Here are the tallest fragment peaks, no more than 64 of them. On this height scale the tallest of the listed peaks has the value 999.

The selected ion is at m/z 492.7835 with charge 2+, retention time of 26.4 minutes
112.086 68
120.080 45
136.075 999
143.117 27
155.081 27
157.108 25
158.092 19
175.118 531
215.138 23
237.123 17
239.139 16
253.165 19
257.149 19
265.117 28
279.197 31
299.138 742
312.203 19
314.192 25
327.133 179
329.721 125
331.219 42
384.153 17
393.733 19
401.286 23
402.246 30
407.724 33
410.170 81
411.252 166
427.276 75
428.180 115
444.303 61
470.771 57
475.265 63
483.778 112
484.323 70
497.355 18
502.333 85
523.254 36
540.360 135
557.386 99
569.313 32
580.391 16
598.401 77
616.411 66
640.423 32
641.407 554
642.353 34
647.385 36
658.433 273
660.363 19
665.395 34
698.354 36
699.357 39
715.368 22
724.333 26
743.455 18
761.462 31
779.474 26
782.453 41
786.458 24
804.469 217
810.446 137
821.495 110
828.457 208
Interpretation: YYTLIRR
Posterior probability: 0.99
Modified residues: none | Share of listed intensity explained: 81% | Organism: Flavobacterium johnsoniae | Observed mass: 983.552 Da | Residues whose order the peaks leave open: none
Fragment ions:
| m/z | ion |
|---|---|
| 136.075 | Y immonium |
| 299.138 | a2 |
| 641.407 | y5-17 |
| 175.118 | y1 |
| 658.433 | y5 |
| 804.469 | y6-17 |
| 327.133 | b2 |
| 411.252 | y6^2 |
| 810.446 | b6 |
| 540.360 | y4-17 |
| 329.721 | y5^2 |
| 428.180 | b3 |
| 483.778 | precursor-18^2 |
| 821.495 | y6 |
| 557.386 | y4 |
| 410.170 | b3-18 |
| 427.276 | y3-17 |
| 484.323 | int TLIR |
| 112.086 | R-17 immonium |
| 444.303 | y3 |
| 331.219 | y2 |
| 782.453 | a6 |
| 523.254 | b4-18 |
| 640.423 | y5-18 |
| 279.197 | y4^2 |
| 402.246 | y6-18^2 |
| 265.117 | int YT |
| 157.108 | y1-18 |
| 314.192 | y2-17 |
| 215.138 | int TL |
| 158.092 | y1-17 |
| 237.123 | int YT-28 |

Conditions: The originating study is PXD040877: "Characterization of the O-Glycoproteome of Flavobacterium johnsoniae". Organism of origin: Flavobacterium johnsoniae UW101. Sample conditions: strain: UW101; extract: SDS-PAGE gel bands, trypsin digest. Digestion: trypsin. The instrument used was Orbitrap Fusion Lumos.